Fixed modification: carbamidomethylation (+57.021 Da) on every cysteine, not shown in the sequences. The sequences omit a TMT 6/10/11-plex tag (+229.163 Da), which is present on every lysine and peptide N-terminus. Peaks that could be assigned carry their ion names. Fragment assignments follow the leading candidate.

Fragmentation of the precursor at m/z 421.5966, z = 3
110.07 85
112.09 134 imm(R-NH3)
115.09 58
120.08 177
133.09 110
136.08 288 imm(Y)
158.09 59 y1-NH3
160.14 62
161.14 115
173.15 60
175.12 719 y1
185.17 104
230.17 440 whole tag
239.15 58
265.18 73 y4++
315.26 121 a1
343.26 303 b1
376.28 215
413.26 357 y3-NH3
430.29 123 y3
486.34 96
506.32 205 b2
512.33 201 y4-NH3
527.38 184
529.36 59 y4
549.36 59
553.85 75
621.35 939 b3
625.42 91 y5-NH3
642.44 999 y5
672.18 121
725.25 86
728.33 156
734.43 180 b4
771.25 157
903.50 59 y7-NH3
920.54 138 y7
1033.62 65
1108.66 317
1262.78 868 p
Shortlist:
1. LYDLVVRR: 99%
Modifications: only the fixed ones | Error: -2.4 ppm | Cleavages seen: 6 of 7 | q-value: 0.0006 | Protein match: DNA topoisomerase (topB, Q0K5G1) | Location: 405-412 | Organism: Cupriavidus necator | Order taken from the database: V6-R7

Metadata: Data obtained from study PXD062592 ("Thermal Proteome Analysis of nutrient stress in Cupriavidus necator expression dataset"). Sampled organism(s): Cupriavidus necator H16. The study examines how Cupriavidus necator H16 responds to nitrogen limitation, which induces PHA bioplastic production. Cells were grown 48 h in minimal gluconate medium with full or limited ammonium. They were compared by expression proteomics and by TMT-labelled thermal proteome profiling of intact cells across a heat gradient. Recorded for this sample: strain: H16; material: cells. Peptides were produced with trypsin as the protease. Spectra from Q Exactive. Peaks come from MaxQuant's processed lists, in which most multiply charged fragments are given as 1+.